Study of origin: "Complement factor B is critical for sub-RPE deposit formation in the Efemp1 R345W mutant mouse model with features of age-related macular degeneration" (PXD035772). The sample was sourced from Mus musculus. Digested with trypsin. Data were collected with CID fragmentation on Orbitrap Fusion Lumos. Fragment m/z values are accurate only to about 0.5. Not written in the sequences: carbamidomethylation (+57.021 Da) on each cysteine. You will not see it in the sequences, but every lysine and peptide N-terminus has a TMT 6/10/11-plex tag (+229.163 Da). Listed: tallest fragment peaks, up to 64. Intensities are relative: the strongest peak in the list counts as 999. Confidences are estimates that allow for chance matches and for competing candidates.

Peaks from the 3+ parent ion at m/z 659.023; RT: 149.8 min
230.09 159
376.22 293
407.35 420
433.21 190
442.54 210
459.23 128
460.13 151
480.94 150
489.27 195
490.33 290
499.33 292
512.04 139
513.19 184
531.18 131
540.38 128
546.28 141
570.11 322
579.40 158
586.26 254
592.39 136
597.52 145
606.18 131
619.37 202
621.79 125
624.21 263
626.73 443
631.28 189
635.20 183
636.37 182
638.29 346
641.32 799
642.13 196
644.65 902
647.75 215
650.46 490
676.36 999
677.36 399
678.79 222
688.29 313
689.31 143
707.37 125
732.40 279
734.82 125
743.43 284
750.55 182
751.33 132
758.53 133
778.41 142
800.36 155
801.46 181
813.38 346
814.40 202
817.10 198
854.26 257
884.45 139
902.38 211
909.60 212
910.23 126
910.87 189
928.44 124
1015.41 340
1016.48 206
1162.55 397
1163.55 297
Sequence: DDIDITLFHGENK
Estimated confidence: firm, 99%
Formula: C82[13C]8H141N19[15N]2O28 | Monoisotopic mass: 1974.0464 Da | Bonds covered: 10 of 12 | Protein match: Plexin-C1 (Plxnc1, Q9QZC2) | Species: Mus musculus | Order not fixed by the main ion series: D1-D2, I3-D4
Peak assignments: {"y1 +K": 376.22, "y2 +N": 490.33, "y3 +E": 619.37, "y4 +G": 676.36, "y5 +H": 813.38, "y5(2+)": 407.35, "y6(2+) +F": 480.94, "y9(2+) +ITL": 644.65, "y11(2+) +ID": 758.53, "b2 +DD": 460.13, "b4 +ID": 688.29, "b5 +I": 801.46, "b6 +T": 902.38, "b7 +L": 1015.41, "b8 +F": 1162.55, "b9(2+) +H": 650.46, "b10(2+) +G": 678.79, "b11(2+) +E": 743.43, "b12(2+) +N": 800.36, "b6-H2O": 884.45, "b7-H2O(2+)": 499.33, "b9-H2O(2+)": 641.32, "y4 isotope": 677.36, "b4 isotope": 689.31, "y5 isotope": 814.40, "b7 isotope": 1016.48, "b8 isotope": 1163.55}